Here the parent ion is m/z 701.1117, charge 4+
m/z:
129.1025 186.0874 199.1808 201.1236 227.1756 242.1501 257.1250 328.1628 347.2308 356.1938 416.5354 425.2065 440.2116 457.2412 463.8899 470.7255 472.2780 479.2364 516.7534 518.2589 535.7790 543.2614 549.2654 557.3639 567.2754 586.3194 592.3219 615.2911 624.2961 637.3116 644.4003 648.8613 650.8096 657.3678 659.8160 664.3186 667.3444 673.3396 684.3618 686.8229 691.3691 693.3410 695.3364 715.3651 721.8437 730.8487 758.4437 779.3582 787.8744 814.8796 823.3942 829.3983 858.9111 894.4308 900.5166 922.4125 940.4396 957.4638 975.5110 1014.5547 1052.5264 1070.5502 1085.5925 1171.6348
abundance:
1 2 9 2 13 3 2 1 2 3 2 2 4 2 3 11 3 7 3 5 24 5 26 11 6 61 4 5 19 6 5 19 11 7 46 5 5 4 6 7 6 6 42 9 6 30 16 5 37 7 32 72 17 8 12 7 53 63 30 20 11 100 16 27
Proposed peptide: GPAGRPHSASNTNAAANAAANAANSPITVK, 99%
Formula: C115H189N41O41
Precursor error: +7.6 ppm
Intensity explained: 41%
Bonds covered: 15 of 29
Residues whose order the peaks leave open: G1-N11, P26-I27, T28-K30
Assignments:
- y3, 347.2308
- y5, 557.3639
- y6, 644.4003
- y7, 758.4437
- y9, 900.5166
- y10, 1014.5547
- y11, 1085.5925
- b11²⁺, 516.7534
- b12²⁺, 567.2754
- b13²⁺, 624.2961
- b13³⁺, 416.5354
- b14²⁺, 659.8160
- b14³⁺, 440.2116
- b15²⁺, 695.3364
- b15³⁺, 463.8899
- b16²⁺, 730.8487
- b17²⁺, 787.8744
- b18²⁺, 823.3942
- b18³⁺, 549.2654
- b19²⁺, 858.9111
- b20²⁺, 894.4308
- y1-H2O, 129.1025
- b13-H2O²⁺, 615.2911
- b14-H2O²⁺, 650.8096
- b15-NH3²⁺, 686.8229
- b16-H2O²⁺, 721.8437
- b17-NH3²⁺, 779.3582
- b18-NH3²⁺, 814.8796
- int. NA, 186.0874
- int. TV, 201.1236
- int. NAA, 257.1250
- int. NAAA, 328.1628

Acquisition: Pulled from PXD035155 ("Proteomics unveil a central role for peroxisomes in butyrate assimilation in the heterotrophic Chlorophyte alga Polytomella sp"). Species of origin: Polytomella sp. SAG 198.80. Proteolysis was carried out with trypsin. Spectra from Q Exactive HF.